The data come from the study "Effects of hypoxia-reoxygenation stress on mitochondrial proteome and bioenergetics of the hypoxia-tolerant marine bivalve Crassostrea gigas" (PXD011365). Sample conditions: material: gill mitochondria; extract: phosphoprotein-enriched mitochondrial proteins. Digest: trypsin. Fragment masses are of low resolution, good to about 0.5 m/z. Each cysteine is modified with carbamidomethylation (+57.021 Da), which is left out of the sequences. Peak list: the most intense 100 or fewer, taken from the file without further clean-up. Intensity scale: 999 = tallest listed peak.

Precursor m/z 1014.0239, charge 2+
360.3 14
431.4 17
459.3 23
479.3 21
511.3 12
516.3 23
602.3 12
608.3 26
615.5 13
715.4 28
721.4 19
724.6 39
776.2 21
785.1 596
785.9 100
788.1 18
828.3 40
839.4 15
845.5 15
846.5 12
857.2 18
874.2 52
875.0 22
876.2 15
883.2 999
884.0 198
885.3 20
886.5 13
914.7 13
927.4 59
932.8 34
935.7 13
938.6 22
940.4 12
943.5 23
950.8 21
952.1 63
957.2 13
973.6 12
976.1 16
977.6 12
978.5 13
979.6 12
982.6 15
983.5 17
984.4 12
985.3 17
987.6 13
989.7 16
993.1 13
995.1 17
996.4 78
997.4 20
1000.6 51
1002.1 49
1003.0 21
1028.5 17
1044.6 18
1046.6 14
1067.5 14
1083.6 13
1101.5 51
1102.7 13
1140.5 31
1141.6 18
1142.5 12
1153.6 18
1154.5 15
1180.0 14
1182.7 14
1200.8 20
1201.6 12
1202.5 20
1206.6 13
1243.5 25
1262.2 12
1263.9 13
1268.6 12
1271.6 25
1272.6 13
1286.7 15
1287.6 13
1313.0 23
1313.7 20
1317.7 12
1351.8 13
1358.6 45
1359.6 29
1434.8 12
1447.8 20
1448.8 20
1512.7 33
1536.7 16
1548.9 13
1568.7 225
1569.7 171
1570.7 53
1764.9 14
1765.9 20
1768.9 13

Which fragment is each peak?
883.2 y15²⁺, 785.1 y13²⁺, 1568.7 y13, 1569.7 y13 13C, 1358.6 y11, 1140.5 y9, 1359.6 y11 13C, 608.3 y5, 1271.6 y10, 459.3 b4, 479.3 y4, 1141.6 y9 13C, 1272.6 y10 13C

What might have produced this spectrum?
YVPVPLSMQQYLEFGQK, strong

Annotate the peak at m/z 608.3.
The identity of the m/z 608.3 peak is y5: the last 5 residues (EFGQK), charge 1+.

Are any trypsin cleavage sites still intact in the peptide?
None were missed.